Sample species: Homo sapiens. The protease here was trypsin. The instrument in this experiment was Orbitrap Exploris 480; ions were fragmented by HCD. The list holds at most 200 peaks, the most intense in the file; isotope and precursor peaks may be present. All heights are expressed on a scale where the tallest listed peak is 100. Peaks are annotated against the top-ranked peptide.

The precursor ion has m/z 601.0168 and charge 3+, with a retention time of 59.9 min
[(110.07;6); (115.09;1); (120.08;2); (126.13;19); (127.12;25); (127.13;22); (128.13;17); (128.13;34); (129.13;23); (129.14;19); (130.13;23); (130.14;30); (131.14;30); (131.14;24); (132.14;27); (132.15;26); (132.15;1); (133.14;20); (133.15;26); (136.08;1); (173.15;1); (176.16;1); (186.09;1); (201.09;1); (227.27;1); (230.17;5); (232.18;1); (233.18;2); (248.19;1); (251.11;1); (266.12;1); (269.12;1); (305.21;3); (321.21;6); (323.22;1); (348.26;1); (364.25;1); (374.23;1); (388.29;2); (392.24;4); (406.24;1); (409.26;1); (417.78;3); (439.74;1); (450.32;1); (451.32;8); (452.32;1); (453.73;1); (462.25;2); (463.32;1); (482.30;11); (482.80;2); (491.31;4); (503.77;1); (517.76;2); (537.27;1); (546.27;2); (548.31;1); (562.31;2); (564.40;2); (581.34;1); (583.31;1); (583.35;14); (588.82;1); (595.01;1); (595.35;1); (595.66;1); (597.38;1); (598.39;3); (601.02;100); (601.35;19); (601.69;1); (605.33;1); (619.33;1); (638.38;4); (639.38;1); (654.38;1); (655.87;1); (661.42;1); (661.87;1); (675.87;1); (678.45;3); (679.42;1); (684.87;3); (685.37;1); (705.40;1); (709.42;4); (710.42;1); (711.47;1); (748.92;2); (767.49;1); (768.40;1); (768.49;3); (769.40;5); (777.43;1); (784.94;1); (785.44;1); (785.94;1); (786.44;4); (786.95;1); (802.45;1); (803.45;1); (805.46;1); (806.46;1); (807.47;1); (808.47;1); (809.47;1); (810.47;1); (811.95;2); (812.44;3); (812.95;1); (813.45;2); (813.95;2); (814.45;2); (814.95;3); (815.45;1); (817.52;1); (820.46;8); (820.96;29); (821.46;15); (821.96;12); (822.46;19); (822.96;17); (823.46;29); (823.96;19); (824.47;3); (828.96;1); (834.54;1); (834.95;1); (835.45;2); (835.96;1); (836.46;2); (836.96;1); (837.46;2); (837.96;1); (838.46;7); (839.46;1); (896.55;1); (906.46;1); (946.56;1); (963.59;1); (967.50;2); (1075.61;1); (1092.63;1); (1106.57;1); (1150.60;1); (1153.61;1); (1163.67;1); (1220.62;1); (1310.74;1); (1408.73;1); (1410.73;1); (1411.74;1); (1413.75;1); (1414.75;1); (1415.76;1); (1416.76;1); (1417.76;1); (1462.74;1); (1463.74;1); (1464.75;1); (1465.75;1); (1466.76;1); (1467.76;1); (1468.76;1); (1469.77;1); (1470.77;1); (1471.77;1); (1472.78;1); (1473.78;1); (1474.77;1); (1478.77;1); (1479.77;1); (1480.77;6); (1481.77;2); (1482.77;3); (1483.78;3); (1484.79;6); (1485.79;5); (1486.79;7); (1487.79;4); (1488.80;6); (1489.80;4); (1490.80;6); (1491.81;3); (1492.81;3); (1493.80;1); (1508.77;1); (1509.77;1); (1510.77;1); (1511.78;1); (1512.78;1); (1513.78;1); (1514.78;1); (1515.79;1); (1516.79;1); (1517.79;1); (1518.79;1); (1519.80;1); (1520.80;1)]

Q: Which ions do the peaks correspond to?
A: 451.32 -> y1 +K(tmtpro), 564.40 -> y2 +L, 678.45 -> y3 +N, 834.54 -> y4 +R, 417.78 -> y4(2+), 963.59 -> y5 +E, 482.30 -> y5(2+), 1092.63 -> y6 +E, 1163.67 -> y7 +A, 1310.74 -> y8 +F, 655.87 -> y8(2+), 705.40 -> y9(2+) +V, 392.24 -> b1 +(tmtpro)-S, 491.31 -> b2 +V, 638.38 -> b3 +F, 709.42 -> b4 +A, 838.46 -> b5 +E, 967.50 -> b6 +E, 562.31 -> b7(2+) +R, 619.33 -> b8(2+) +N, 675.87 -> b9(2+) +L, 661.42 -> y3-NH3, 817.52 -> y4-NH3, 409.26 -> y4-NH3(2+), 946.56 -> y5-NH3, 1075.61 -> y6-NH3, 820.46 -> b5-H2O, 1106.57 -> b7-NH3, 1220.62 -> b8-NH3, 364.25 -> a1, 463.32 -> a2, 810.47 -> a5, 595.01 -> parent-H2O(3+), 601.02 -> parent(3+), 120.08 -> Imm-F, 305.21 -> whole tag, 126.13 -> reporter ion, 127.12 -> reporter ion, 127.13 -> reporter ion, 128.13 -> reporter ion, 128.13 -> reporter ion, 129.13 -> reporter ion, 129.14 -> reporter ion, 130.13 -> reporter ion, 130.14 -> reporter ion, 131.14 -> reporter ion, 131.14 -> reporter ion, 132.14 -> reporter ion, 132.15 -> reporter ion, 132.15 -> reporter ion, 133.14 -> reporter ion, 133.15 -> reporter ion, 452.32 -> y1+i, 482.80 -> y5(2+)+i, 595.35 -> parent-H2O(3+)+i, 601.35 -> parent(3+)+i, 601.69 -> parent(3+)+2i, 639.38 -> b3+i, 710.42 -> b4+i, 839.46 -> b5+i

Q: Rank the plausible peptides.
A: (tmtpro)-SVFAEERNLK(tmtpro)
Confidence in the match: 0.99

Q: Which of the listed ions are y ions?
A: y1, y2, y3, y4, y5, y6, y7, y8 and y9.